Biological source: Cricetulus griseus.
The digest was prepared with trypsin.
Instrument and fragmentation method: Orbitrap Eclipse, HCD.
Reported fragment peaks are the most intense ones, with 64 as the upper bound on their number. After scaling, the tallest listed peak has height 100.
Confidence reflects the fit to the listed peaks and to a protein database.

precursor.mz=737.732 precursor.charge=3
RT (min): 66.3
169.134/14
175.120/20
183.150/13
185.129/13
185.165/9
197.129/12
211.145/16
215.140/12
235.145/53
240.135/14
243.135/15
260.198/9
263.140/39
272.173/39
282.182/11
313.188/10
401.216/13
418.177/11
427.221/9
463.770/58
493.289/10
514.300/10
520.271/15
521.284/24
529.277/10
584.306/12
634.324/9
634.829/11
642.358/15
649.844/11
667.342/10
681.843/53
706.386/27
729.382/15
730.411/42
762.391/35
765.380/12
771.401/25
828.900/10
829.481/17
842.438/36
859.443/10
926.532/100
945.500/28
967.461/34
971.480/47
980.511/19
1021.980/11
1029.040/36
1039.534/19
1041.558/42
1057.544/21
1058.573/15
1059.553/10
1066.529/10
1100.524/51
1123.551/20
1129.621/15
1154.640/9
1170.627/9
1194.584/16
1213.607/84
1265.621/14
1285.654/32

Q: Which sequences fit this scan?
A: LAQAHPSGPPTLDPVNDLQLK
Probability: 99%

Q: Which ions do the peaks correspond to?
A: {"260.198": "y2", "730.411": "y6", "829.481": "y7", "926.532": "y8", "463.770": "y8++", "1041.558": "y9", "1154.640": "y10", "185.129": "b2", "313.188": "b3", "521.284": "b5", "762.391": "b8", "859.443": "b9", "1057.544": "b11", "529.277": "b11++", "1170.627": "b12", "1285.654": "b13", "1039.534": "b11-H2O", "520.271": "b11-H2O++", "634.324": "b13-H2O++", "493.289": "a5", "427.221": "int PTLD", "667.342": "int PVNDLQ", "634.829": "b13-H2O++ M+1"}
Looks chimeric with: YVLEEAEQLEPR (2+, m/z 738.37): y1 175.120, b2 263.140, y2 272.173, y3 401.216, y4 514.300, y5 642.358, y6 771.401, y7 842.438, y8 971.480, y9 1100.524, y10 1213.607